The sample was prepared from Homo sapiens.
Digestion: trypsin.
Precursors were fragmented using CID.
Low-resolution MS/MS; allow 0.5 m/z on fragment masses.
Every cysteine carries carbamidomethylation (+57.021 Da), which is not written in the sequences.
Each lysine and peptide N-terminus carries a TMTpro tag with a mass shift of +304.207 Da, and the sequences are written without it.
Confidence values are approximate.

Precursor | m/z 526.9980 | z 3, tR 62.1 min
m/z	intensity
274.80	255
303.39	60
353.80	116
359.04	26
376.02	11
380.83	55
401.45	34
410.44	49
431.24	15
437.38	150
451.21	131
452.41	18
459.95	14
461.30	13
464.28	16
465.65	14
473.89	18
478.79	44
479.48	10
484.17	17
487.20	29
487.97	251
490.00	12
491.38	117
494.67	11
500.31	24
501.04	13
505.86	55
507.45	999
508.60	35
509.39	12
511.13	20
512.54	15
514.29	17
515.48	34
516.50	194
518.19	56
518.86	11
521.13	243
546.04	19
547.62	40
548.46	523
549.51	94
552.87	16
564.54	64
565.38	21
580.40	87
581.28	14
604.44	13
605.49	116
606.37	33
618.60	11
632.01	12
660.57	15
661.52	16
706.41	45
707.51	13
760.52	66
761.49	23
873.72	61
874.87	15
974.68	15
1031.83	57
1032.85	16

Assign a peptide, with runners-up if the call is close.
ENLVLTGPK, probability 99%

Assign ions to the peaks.
274.80 y2++ or b2++ | 303.39 y3++ | 353.80 y4++ | 380.83 b4++ | 401.45 y5-H2O++ | 410.44 y5++ | 437.38 b5++ | 451.21 y1 or y6-H2O++ | 487.97 b6++ | 507.45 b7-H2O++ or y7-H2O++ | 516.50 y7++ or b7++ | 521.13 precursor-H2O+++ | 548.46 y2 | 549.51 y2 iso1 | 605.49 y3 | 606.37 y3 iso1 | 706.41 y4 | 707.51 y4 iso1 | 760.52 b4 | 761.49 b4 iso1 | 873.72 b5 | 874.87 b5 iso1

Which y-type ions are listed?
y2, y3, y4 and y5.

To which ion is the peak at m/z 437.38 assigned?
m/z 437.38 is assigned as b5++, that is, the first 5 residues (ENLVL), charge 2+.

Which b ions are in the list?
b4, b5 and b6.